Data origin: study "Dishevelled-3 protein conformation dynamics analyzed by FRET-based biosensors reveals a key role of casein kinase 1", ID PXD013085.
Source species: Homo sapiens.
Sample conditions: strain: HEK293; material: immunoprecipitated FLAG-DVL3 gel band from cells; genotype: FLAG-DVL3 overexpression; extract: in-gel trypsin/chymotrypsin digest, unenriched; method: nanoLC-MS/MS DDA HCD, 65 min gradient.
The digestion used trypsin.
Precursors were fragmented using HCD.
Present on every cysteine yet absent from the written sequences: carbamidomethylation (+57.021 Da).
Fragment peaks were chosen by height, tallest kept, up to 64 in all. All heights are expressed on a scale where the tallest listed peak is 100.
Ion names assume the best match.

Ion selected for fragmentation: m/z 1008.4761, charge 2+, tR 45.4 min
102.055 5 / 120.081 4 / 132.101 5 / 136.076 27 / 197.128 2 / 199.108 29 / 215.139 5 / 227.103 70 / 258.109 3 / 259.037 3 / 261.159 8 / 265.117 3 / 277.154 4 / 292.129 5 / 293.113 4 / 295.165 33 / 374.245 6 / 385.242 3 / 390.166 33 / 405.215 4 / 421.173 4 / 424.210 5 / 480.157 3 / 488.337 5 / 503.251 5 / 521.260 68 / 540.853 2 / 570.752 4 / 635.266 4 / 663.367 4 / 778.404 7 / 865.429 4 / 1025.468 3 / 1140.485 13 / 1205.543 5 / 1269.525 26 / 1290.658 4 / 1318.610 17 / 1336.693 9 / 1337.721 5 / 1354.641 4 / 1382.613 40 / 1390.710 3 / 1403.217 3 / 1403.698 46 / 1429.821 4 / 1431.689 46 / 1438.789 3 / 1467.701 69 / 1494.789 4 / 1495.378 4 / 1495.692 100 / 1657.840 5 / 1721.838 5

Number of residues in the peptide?
The peptide is 16 residues long.

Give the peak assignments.
132.101: y1; 295.165: y2; 424.210: y3; 521.260: y4; 663.367: b5; 778.404: b6; 865.429: b7; 1025.468: b8; 1140.485: b9; 570.752: b9++; 1269.525: b10; 635.266: b10++; 1382.613: b11; 1495.692: b12; 277.154: y2-H2O; 503.251: y4-H2O; 385.242: b3-H2O; 1318.610: b11-CH4SO; 1467.701: a12; 199.108: internal-PE-CO; 227.103: internal-PE; 261.159: internal-FI; 265.117: internal-EY-CO; 293.113: internal-EY; 390.166: internal-PEY; 102.055: E immonium; 120.081: F immonium; 136.076: Y immonium

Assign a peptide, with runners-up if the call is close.
RVFIM(ox)DSCDELIPEYL (confidence 99%)

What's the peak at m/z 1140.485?
The signal at m/z 1140.485 corresponds to b9, namely the first 9 residues (RVFIMDSCD), charge 1+.

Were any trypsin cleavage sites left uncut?
Uncut after R1; total 1.